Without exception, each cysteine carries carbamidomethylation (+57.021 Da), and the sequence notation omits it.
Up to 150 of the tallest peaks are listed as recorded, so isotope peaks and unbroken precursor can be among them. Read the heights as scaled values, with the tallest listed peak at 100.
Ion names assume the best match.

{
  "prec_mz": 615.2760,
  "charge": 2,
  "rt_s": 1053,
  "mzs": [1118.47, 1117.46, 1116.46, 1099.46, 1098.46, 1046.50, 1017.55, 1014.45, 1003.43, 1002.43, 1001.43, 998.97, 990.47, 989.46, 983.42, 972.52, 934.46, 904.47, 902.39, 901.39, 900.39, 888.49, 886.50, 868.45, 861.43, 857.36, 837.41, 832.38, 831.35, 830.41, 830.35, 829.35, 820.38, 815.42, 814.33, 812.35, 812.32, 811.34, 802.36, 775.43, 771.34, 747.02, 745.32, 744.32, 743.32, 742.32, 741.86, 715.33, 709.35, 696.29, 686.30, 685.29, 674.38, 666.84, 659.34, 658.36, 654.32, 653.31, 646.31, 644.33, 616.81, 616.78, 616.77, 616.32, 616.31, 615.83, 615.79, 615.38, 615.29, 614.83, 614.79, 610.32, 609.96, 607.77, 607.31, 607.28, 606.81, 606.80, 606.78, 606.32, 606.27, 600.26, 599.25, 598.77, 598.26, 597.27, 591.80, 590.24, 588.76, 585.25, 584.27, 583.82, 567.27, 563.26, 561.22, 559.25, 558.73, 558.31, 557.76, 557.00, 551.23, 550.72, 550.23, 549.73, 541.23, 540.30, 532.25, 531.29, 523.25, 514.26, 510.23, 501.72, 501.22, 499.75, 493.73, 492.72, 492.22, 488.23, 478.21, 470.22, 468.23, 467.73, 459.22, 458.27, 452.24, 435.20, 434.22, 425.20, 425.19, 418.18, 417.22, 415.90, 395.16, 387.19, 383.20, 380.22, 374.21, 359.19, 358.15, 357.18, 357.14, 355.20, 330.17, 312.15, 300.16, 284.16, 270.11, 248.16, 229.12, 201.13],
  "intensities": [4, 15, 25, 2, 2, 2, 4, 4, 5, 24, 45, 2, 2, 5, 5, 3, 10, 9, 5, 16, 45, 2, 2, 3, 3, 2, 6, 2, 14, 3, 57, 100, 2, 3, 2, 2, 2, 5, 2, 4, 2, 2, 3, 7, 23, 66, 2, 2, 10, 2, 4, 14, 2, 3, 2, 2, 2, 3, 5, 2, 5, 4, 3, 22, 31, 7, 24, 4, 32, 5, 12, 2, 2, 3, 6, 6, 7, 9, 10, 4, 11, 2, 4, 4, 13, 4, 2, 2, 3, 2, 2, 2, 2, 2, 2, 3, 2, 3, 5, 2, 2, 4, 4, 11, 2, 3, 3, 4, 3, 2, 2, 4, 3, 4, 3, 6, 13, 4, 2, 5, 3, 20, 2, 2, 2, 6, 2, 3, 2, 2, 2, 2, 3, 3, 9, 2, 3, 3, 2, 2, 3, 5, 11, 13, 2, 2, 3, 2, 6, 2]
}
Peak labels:
ion	m/z
a2	201.13
b2	229.12
b3-H2O	312.15
b3	330.17
b4-H2O	383.20
y3-NH3	418.18
y3	435.20
b5-H2O	470.22
b5	488.23
y9-H2O++	492.22
y9-H2O++ M+1	492.72
y9++	501.22
y9++ M+1	501.72
y10-H2O++	549.73
y10-H2O++ M+1	550.23
y10++	558.73
y4	598.26
precursor-H2O++	606.27
precursor-H2O++ M+1	606.78
precursor-H2O++ M+2	607.28
y5	685.29
y5 M+1	686.30
y6	742.32
y6 M+1	743.32
y6 M+2	744.32
y7-H2O	811.34
y7-NH3	812.32
y7	829.35
y7 M+1	830.35
y7 M+2	831.35
y8	900.39
y8 M+1	901.39
y8 M+2	902.39
y9-H2O	983.42
y9	1001.43
y9 M+1	1002.43
y9 M+2	1003.43
y10-H2O	1098.46
y10-H2O M+1	1099.46
y10	1116.46
y10 M+1	1117.46
y10 M+2	1118.47
Match: IDTASGSYMER (prob. 0.99)
Mods: none; Mass error: -1.6 ppm; Bonds covered: 8 of 10; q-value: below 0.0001; Order not shown by the fragments: M9-R11

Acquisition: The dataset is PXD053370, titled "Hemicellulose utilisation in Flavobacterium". Sampled organism(s): Flavobacterium sp. F52. Cleavage enzyme: trypsin. Acquisition was done on Orbitrap Fusion.